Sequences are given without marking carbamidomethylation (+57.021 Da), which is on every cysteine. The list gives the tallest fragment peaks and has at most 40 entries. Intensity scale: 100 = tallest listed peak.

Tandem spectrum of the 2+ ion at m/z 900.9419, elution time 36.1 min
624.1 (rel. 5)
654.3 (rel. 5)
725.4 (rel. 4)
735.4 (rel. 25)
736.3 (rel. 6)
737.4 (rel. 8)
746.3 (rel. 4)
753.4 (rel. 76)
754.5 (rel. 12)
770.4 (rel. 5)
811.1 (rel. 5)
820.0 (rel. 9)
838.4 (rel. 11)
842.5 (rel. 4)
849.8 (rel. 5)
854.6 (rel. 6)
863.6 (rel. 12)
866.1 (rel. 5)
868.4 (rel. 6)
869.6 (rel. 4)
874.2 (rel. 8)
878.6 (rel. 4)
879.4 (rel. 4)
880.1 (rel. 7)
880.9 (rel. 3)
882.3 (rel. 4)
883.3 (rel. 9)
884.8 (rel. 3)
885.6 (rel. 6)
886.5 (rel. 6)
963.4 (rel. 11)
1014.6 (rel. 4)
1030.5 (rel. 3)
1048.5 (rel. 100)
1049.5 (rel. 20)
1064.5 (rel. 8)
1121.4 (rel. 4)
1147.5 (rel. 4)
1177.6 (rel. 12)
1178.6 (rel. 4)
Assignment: THTQDAVPLTLGQEFSG
Estimated probability: 99%
Mods: none | Formula: C78H121N21O28 | Theoretical neutral mass: 1799.8690 Da | Explained intensity: 74% | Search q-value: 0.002 | Protein's organism: Homo sapiens | Observed mass: 1799.869 Da | Specificity: one end was not made by the enzyme | Order not fixed by the main ion series: T1-A6, P8-L9, G12-F15
Fragment matches:
* 624.1 = y6
* 654.3 = b6
* 735.4 = b7-H2O
* 737.4 = y7
* 753.4 = b7
* 754.5 = b7 iso1
* 820.0 = b15²⁺
* 838.4 = y8
* 863.6 = b16²⁺
* 963.4 = b9
* 1030.5 = y10-H2O
* 1048.5 = y10
* 1049.5 = y10 iso1
* 1064.5 = b10
* 1147.5 = y11
* 1177.6 = b11
* 1178.6 = b11 iso1

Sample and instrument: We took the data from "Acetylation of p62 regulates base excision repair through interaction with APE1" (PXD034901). The specimen is from Homo sapiens. Sample details: material: cells; genotype: Flag-p62 K264Q (acetylation-mimic) expression; treatment: pull-down bait Flag-p62-K264Q; extract: Flag-M2 affinity purification. The digest was prepared with trypsin. For these measurements the instrument was LTQ Orbitrap Elite and fragmentation was done by CID. Fragments were measured at unit resolution, so match them within 0.5 m/z.